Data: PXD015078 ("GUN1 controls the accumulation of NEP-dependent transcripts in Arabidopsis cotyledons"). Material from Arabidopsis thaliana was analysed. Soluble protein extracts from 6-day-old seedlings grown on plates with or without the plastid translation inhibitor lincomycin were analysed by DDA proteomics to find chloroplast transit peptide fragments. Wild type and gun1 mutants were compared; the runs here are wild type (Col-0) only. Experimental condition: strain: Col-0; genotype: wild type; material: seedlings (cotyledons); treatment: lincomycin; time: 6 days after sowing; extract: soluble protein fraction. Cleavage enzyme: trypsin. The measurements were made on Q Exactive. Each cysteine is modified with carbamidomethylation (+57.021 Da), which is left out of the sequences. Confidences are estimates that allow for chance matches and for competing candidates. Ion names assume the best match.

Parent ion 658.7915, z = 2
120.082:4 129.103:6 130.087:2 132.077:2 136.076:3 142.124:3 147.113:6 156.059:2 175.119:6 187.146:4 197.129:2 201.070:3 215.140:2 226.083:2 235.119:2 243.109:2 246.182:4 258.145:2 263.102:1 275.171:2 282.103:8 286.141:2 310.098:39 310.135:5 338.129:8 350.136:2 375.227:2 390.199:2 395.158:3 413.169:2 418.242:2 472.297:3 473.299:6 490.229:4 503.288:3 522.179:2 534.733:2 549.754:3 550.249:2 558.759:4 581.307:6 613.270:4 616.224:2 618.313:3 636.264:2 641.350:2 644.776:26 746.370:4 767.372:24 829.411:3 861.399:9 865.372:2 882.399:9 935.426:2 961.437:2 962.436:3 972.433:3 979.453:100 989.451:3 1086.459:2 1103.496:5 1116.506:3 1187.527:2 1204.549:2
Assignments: no ion series assigned
Peptide: not identified
Neutral mass: 1315.568 Da